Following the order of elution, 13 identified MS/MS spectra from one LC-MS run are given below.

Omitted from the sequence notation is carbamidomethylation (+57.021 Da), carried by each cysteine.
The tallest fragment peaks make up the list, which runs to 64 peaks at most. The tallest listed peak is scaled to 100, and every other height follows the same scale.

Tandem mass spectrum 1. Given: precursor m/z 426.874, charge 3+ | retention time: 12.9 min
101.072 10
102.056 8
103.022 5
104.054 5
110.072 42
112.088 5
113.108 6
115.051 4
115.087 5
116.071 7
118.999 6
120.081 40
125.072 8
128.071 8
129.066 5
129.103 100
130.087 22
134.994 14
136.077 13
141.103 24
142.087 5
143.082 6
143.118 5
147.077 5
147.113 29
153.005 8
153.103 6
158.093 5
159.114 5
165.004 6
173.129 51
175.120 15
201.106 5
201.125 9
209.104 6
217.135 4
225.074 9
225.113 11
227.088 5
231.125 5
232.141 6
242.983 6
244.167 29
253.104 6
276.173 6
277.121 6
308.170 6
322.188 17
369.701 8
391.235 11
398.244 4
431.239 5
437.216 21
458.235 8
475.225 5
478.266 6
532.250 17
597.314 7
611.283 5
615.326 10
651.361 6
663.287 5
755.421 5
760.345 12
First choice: NPVAHPMGGGEGR (confidence 0.90)
Mods: none | Molecular formula: C52H83N19O17S | Explained intensity: 16% | Precursor neutral mass: 1277.600 Da
Assigned peaks: H immonium 110.072; y6 532.250; y1 175.120; y8 760.345; E immonium 102.056; y2 232.141; y7 663.287; M immonium 104.054; y5 475.225; y1-NH3 158.093; R-NH3 immonium 112.088

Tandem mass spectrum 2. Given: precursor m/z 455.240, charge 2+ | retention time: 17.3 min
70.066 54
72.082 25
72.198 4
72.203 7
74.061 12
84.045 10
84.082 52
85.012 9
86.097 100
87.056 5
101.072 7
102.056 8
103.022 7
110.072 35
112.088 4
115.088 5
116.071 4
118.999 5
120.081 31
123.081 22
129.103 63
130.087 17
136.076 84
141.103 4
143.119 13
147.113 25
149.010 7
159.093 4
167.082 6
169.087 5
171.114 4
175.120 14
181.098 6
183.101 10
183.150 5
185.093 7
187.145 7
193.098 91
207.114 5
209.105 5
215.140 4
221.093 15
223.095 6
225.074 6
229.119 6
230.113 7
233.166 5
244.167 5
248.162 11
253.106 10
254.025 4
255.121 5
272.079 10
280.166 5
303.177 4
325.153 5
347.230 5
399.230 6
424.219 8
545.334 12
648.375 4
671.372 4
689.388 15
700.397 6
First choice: GYGSPTVTK (confidence 0.98)
Mods: none | Molecular formula: C40H64N10O14 | Explained intensity: 51% | Precursor neutral mass: 908.465 Da
Assigned peaks: a2 193.098; Y immonium 136.076; y1-H2O 129.103; P immonium 70.066; K-NH3 immonium 84.082; y1 147.113; V immonium 72.082; y1-NH3 130.087; y7 689.388; b2 221.093; T immonium 74.061; y5 545.334; y2 248.162; y3 347.230; y7-H2O 671.372

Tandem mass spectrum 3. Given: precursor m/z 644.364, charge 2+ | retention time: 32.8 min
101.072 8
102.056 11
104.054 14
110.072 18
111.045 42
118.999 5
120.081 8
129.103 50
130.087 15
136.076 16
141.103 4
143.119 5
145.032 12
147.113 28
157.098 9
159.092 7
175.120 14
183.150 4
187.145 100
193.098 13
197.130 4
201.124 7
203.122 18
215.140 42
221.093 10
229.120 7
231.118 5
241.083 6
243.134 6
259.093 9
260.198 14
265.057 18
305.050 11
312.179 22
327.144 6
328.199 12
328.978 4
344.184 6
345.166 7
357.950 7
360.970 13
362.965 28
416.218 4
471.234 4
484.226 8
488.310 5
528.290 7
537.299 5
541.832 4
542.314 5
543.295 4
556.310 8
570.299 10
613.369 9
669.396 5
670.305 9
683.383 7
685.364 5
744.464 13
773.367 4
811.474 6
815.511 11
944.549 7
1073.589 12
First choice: TLEEAGAKVEIK (confidence 0.99)
Mods: none | Molecular formula: C56H98N14O20 | Explained intensity: 41% | Precursor neutral mass: 1286.713 Da
Assigned peaks: a2 187.145; y1-H2O 129.103; b2 215.140; y1 147.113; y1-NH3 130.087; y2 260.198; y7 744.464; y10 1073.589; internal-AGAK 328.199; E immonium 102.056; y9 944.549; y10-H2O²⁺ 528.290; b3 344.184; y10²⁺ 537.299; y4 488.310; b2-H2O 197.130

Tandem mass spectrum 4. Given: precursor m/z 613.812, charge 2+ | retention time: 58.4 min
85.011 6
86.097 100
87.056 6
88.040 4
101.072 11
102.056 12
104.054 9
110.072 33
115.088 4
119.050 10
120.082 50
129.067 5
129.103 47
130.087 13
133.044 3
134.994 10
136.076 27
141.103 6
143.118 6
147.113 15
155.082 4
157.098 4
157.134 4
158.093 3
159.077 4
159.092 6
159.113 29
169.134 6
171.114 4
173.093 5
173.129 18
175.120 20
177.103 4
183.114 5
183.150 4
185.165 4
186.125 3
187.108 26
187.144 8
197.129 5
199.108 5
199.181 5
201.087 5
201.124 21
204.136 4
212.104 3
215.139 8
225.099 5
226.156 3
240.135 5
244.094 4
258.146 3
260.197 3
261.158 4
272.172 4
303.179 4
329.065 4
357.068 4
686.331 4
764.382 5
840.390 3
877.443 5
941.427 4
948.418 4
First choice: SVVTGVEM[Oxidation]FNK (confidence 0.98)
Mods: oxidation on M8 | Molecular formula: C53H87N13O18S | Explained intensity: 35% | Precursor neutral mass: 1225.609 Da
Assigned peaks: F immonium 120.082; y1-H2O 129.103; a2 159.113; b2 187.108; y1 147.113; y1-NH3 130.087; E immonium 102.056; M immonium 104.054; N immonium 87.056; internal-VTG-H2O 240.135; y8-CH4SO 877.443; y8 941.427; y2 261.158; y7 840.390; internal-VTG 258.146

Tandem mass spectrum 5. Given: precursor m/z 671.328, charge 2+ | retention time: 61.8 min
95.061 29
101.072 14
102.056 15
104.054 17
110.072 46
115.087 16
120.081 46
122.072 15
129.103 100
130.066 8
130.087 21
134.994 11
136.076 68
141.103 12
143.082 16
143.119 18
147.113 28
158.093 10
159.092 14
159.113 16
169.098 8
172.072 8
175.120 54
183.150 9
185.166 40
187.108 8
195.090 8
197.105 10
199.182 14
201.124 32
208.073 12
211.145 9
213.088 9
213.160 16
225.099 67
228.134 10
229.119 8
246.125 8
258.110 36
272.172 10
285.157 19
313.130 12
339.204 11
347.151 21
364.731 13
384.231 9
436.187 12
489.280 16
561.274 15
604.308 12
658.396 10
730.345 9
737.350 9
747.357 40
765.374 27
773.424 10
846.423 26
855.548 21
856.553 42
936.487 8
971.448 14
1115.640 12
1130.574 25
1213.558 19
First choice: AADISFTSLCEK (confidence 0.99)
Mods: only the fixed ones | Molecular formula: C57H92N14O21S | Explained intensity: 24% | Precursor neutral mass: 1340.641 Da
Assigned peaks: y1-H2O 129.103; F immonium 120.081; b3 258.110; y1 147.113; y1-NH3 130.087; a2 115.087; b2 143.082; E immonium 102.056; y8 971.448; y3 436.187; y6 737.350
Another precursor seems to contribute: VIGNLVWSNQGR, charge 2, m/z 671.87; its peaks: y1 175.120; b2 213.160; y5 561.274; y6 747.357; y7 846.423; y10 1130.574

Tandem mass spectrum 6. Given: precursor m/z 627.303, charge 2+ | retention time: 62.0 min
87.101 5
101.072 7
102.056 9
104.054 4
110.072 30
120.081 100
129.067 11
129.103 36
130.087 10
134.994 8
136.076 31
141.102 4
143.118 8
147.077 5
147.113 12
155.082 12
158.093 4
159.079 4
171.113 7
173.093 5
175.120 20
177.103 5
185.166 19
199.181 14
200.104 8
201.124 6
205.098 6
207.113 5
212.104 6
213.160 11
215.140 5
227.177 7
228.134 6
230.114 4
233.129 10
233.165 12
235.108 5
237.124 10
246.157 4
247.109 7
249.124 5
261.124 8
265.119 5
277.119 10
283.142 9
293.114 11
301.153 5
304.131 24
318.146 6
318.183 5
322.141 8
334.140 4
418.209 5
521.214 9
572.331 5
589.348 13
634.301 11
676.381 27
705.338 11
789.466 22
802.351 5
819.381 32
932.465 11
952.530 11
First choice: SSFINALCGER (confidence 0.99)
Mods: only the fixed ones | Molecular formula: C52H84N16O18S | Explained intensity: 33% | Precursor neutral mass: 1252.591 Da
Assigned peaks: F immonium 120.081; y7 819.381; b3-H2O 304.131; y1 175.120; y5 634.301; y8 932.465; y6 705.338; E immonium 102.056; y4 521.214; b3 322.141; a2 147.077; y7-NH3 802.351; y1-NH3 158.093

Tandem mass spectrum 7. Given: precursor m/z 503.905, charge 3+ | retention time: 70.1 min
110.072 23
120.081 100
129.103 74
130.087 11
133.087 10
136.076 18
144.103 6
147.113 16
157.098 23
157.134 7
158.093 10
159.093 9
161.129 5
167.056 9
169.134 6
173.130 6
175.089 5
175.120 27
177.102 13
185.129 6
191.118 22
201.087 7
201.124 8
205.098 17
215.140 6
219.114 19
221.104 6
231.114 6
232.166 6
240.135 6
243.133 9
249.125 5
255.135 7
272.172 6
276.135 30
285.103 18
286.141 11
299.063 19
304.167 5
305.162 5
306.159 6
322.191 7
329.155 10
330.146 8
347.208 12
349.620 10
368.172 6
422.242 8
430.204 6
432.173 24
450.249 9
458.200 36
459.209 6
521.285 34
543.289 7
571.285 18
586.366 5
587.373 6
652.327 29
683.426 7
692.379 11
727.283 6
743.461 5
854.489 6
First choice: M[Oxidation]HFPDTLMAQFR (confidence 0.99)
Mods: oxidation on M1 | Molecular formula: C67H100N18O18S2 | Explained intensity: 34% | Precursor neutral mass: 1508.693 Da
Assigned peaks: F immonium 120.081; y4 521.285; y5 652.327; y1 175.120; b3 432.173; H immonium 110.072; b2 285.103; y1-NH3 158.093; y3 450.249; y2 322.191; b3-CH4SO 368.172; b2-CH4SO 221.104; y2-NH3 305.162

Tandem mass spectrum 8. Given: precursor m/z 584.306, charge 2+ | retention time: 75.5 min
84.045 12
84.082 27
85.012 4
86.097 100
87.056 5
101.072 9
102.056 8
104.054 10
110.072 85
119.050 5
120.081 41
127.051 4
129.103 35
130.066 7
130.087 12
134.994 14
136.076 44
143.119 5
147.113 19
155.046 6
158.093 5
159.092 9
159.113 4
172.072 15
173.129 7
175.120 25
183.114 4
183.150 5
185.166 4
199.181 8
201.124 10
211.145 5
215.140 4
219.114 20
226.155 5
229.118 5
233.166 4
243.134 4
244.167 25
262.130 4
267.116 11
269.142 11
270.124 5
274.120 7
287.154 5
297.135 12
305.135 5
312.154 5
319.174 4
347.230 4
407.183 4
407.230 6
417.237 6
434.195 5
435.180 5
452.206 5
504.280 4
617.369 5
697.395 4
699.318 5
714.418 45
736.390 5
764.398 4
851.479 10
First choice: GNFLDTIYPK (confidence 0.90)
Mods: none | Molecular formula: C55H82N12O16 | Explained intensity: 43% | Precursor neutral mass: 1166.597 Da
Assigned peaks: L/I immonium 86.097; Y immonium 136.076; F immonium 120.081; y1-H2O 129.103; K-NH3 immonium 84.082; y2 244.167; y1 147.113; b2 172.072; y1-NH3 130.087; b2-NH3 155.046; y3 407.230; N immonium 87.056; y6 736.390; y2-H2O 226.155

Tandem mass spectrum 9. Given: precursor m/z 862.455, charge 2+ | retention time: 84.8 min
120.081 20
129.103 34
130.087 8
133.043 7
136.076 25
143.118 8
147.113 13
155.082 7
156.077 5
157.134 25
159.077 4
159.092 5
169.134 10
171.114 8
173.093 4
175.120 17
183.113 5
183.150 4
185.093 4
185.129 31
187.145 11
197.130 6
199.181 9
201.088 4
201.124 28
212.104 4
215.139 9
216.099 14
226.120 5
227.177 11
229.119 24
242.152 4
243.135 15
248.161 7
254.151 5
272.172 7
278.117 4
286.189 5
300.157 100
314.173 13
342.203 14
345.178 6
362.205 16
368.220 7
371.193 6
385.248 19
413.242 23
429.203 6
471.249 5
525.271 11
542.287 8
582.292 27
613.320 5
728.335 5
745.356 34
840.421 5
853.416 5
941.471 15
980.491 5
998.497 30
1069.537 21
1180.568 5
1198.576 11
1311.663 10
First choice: ALDILEAGPVYGYNTK (confidence 0.99)
Mods: none | Molecular formula: C79H122N18O25 | Explained intensity: 81% | Precursor neutral mass: 1722.895 Da
Assigned peaks: b3 300.157; y1-H2O 129.103; y6 745.356; b2 185.129; y9 998.497; internal-LD-CO 201.124; y5 582.292; Y immonium 136.076; a2 157.134; internal-LD 229.119; b4 413.242; y10 1069.537; a4 385.248; y3 362.205; y8 941.471; internal-LE 243.135; internal-LDI 342.203; internal-NT 216.099; internal-LEA 314.173; y1 147.113; y11 1198.576; y4 525.271; internal-IL 227.177; y12 1311.663; internal-PV-CO 169.134; internal-LE-CO 215.139; internal-IL-CO 199.181; y1-NH3 130.087; internal-GP 155.082; y2 248.161; internal-LEAG 371.193; y3-NH3 345.178; internal-PV 197.130; internal-AGP 226.120; internal-GPV 254.151; internal-DILE 471.249; y11-H2O 1180.568; y9-H2O 980.491; internal-EA-CO 173.093; internal-EA 201.088; internal-YN 278.117

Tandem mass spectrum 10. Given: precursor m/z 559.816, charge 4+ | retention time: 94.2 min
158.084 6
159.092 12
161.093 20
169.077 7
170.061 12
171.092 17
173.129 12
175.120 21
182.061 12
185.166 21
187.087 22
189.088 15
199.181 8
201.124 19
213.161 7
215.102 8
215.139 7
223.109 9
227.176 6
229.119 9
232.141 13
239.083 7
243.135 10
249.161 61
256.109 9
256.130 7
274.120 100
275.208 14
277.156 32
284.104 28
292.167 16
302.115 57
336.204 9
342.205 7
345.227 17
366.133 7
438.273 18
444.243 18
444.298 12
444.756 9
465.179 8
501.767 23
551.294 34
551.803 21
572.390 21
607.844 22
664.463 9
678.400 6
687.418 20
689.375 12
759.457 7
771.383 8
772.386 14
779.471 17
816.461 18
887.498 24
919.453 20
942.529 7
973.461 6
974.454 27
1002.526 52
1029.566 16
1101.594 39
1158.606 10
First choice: STVVHLQSLLESYDLLYKK (confidence 0.90)
Mods: none | Molecular formula: C103H166N24O31 | Explained intensity: 10% | Precursor neutral mass: 2235.235 Da
Assigned peaks: a2 161.093; y3 438.273; y6 779.471; y8 1029.566; b2 189.088; y2 275.208; y9 1158.606; y7 942.529
Another precursor seems to contribute: DWYIVDAEDKVLGR, charge 3, m/z 560.29; its peaks: y1 175.120; y2 232.141; b2 302.115; y3 345.227; y4 444.298; b3 465.179; y5 572.390; y6 687.418; y7 816.461; y8 887.498; y9 1002.526; y10 1101.594

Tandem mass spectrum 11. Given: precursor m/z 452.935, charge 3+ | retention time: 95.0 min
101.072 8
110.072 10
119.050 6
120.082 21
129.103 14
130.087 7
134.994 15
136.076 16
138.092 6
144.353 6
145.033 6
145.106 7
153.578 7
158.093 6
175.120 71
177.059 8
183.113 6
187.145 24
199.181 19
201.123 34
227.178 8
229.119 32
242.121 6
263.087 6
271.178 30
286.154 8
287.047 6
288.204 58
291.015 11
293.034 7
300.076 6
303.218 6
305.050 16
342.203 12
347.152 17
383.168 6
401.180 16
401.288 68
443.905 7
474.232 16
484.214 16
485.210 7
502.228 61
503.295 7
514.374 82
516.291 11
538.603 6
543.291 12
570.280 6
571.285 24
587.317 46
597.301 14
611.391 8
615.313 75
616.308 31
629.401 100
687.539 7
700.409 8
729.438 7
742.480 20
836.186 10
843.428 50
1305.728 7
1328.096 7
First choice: ERDTLLDLILR (confidence 0.99)
Mods: none | Molecular formula: C59H105N17O19 | Explained intensity: 68% | Precursor neutral mass: 1355.783 Da
Assigned peaks: y5 629.401; y4 514.374; b5 615.313; y1 175.120; y3 401.288; b4 502.228; y2 288.204; b7 843.428; a5 587.317; internal-LD-CO 201.123; internal-LD 229.119; y2-NH3 271.178; y6 742.480; internal-LL-CO 199.181; b3 401.180; b4-H2O 484.214; a4 474.232; b5-H2O 597.301; internal-LLD 342.203; y5-H2O 611.391; internal-LL 227.178; b2 286.154; y1-NH3 158.093; b3-H2O 383.168

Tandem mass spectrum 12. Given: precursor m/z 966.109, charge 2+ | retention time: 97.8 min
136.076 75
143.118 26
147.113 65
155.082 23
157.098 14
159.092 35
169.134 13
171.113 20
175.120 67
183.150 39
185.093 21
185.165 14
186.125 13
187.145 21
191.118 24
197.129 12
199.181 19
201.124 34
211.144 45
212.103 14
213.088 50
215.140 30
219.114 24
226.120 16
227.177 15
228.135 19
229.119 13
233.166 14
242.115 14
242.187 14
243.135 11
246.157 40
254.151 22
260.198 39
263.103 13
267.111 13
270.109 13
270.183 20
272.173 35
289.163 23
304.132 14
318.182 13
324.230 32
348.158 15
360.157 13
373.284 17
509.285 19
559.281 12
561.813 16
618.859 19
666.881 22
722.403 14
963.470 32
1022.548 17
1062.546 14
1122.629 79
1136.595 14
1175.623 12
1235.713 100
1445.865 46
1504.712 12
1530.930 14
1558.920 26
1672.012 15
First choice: AVVLLRPEEDIPLIIIK (confidence 0.99)
Mods: none | Molecular formula: C91H159N21O24 | Explained intensity: 31% | Precursor neutral mass: 1930.203 Da
Assigned peaks: b11 1235.713; b10 1122.629; y1 147.113; y2 260.198; internal-IPL 324.230; a2 143.118; b14 1558.920; b12²⁺ 666.881; b3 270.183; b2 171.113; y3 373.284; b10²⁺ 561.813; b15 1672.012; a3 242.187; y13-H2O 1530.930

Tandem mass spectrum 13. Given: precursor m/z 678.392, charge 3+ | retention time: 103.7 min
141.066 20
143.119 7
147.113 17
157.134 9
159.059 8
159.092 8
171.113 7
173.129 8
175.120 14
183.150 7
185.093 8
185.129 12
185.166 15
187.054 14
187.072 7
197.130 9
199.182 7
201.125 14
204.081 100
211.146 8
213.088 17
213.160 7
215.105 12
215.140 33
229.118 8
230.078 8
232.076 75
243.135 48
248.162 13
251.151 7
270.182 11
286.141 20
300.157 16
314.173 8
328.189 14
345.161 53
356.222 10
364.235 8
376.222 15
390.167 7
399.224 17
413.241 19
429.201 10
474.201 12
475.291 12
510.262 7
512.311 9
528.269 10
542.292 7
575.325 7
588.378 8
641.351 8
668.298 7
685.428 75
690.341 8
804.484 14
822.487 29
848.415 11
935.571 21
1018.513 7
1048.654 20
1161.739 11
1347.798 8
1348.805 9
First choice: CALEIVDAILLHPLVGATK (confidence 0.99)
Mods: only the fixed ones | Molecular formula: C92H157N23O26S | Explained intensity: 75% | Precursor neutral mass: 2032.154 Da
Assigned peaks: a2 204.081; b2 232.076; y7 685.428; b3 345.161; internal-LE 243.135; internal-LE-CO 215.140; y8 822.487; y9 935.571; internal-VDA 286.141; y10 1048.654; internal-DAIL 413.241; y1 147.113; internal-IVDA 399.224; internal-DAI 300.157; y4 376.222; internal-IV-CO 185.166; internal-IVD 328.189; y8-H2O 804.484; y2 248.162; internal-AL 185.129; y5 475.291; internal-VD 215.105; b4 474.201; internal-LVG 270.182; y11 1161.739; internal-LEI 356.222; internal-AL-CO 157.134; y13 isotope 1348.805; y6 588.378; internal-LLH 364.235; internal-ALE 314.173; internal-PL 211.146; y13 1347.798; internal-LH 251.151; internal-PL-CO 183.150; internal-IV 213.160; internal-DA 187.072

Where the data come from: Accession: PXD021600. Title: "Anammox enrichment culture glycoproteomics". Species listed for the study: Candidatus Kuenenia stuttgartensis and Candidatus Brocadia sapporoensis. Conditions of this sample: material: enrichment culture biomass. Digestion of the proteins employed trypsin. Setup: Q Exactive, HCD.